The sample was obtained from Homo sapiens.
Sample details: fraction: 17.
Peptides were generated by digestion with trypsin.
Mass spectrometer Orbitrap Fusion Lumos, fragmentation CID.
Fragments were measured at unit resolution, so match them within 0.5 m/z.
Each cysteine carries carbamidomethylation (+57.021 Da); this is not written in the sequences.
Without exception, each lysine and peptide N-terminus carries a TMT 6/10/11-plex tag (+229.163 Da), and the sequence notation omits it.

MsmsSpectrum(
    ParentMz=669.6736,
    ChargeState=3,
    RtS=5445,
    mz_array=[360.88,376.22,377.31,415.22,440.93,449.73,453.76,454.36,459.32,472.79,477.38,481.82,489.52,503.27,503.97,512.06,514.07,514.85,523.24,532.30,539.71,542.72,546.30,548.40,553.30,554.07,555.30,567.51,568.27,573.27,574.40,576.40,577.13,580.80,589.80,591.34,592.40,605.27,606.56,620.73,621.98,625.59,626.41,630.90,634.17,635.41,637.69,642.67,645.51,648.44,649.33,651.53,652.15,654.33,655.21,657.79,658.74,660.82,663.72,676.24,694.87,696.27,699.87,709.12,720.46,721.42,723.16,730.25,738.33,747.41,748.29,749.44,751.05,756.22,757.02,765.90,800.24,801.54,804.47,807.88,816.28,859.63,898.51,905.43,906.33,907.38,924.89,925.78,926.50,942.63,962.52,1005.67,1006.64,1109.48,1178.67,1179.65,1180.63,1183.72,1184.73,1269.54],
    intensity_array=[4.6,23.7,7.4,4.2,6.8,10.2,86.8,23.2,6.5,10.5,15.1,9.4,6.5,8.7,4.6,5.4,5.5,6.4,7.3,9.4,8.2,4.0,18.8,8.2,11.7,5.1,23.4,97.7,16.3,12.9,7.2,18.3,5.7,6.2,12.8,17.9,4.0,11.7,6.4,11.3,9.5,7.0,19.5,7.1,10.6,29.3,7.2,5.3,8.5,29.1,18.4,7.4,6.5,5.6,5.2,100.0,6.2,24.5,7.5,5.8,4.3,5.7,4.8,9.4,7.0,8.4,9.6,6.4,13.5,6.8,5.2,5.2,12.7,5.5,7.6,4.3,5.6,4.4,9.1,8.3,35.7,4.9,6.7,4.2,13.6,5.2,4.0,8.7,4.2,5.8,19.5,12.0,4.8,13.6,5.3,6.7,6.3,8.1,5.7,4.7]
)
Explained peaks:
| m/z | ion |
|---|---|
| 376.22 | y1 +K |
| 477.38 | y2 +T |
| 591.34 | y3 +N |
| 738.33 | y4 +F |
| 898.51 | y5 +C |
| 449.73 | y5 2+ |
| 630.90 | y9 2+ |
| 676.24 | b4 |
| 747.41 | b5 +A |
| 804.47 | b6 +G |
| 905.43 | b7 +T |
| 962.52 | b8 +G |
| 481.82 | b8 2+ |
| 1109.48 | b9 +F |
| 555.30 | b9 2+ |
| 1269.54 | b10 +C |
| 635.41 | b10 2+ |
| 709.12 | b11 2+ +F |
| 816.28 | b13 2+ +NT |
| 459.32 | y2-H2O |
| 573.27 | y3-H2O |
| 721.42 | y4-NH3 |
| 472.79 | b8-H2O 2+ |
| 546.30 | b9-H2O 2+ |
| 626.41 | b10-H2O 2+ |
| 657.79 | y10-NH3 2+ or y10-H2O 2+ |
| 377.31 | y1 isotope |
| 592.40 | y3 isotope |
Potential peptides:
* MVSEAGTGFCFNTK (near certain, 99%)
Modified residues: only the fixed ones
Error: -0.9 ppm
Share of listed intensity explained: 37%
Bond coverage: 10 of 13
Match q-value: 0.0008